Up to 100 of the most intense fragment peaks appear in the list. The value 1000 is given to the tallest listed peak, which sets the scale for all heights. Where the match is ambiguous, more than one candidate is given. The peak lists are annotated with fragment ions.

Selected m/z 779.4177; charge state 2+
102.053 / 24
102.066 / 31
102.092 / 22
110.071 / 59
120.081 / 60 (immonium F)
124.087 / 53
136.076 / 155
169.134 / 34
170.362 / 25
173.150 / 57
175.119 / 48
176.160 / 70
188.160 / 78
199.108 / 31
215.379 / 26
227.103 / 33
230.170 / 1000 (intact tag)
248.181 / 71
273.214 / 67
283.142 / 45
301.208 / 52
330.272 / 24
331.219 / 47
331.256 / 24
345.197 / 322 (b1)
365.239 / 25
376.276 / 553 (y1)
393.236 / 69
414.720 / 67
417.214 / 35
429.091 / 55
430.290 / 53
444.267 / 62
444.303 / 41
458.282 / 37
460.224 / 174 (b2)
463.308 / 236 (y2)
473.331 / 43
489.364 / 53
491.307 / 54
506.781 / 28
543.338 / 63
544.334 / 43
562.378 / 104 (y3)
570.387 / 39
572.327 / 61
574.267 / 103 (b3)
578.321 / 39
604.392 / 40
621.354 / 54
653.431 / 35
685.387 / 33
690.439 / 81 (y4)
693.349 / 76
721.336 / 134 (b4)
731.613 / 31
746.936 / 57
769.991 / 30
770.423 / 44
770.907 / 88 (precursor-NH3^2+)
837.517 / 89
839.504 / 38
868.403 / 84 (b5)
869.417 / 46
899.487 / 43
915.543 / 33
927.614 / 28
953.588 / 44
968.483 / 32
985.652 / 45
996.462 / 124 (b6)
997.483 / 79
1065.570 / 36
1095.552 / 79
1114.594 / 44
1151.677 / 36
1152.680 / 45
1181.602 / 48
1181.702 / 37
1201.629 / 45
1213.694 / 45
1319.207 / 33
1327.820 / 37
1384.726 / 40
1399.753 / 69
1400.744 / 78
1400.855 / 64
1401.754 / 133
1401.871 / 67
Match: [TMT6plex]-DDNFFQVSK[TMT6plex]
Posterior probability: 0.99
Mass error: -2.1 ppm
Bond coverage: 8 of 8
Protein: Riboflavin kinase (Rfk, F7FDV5)
Position in protein: 215-223
Protein's organism: Rattus norvegicus
Order taken from the database: none

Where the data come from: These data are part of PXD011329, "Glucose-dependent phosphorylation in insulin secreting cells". The sample was obtained from Rattus norvegicus. Conditions of this sample: strain: INS-1E; material: cell lysate; medium: Krebs-Ringer bicarbonate HEPES buffer; multiplexed conditions: high glucose 16.7 mM and low glucose 2.5 mM at 5, 30 and 60 min. Cleaved with trypsin. Mass spectrometer: LTQ Orbitrap Elite.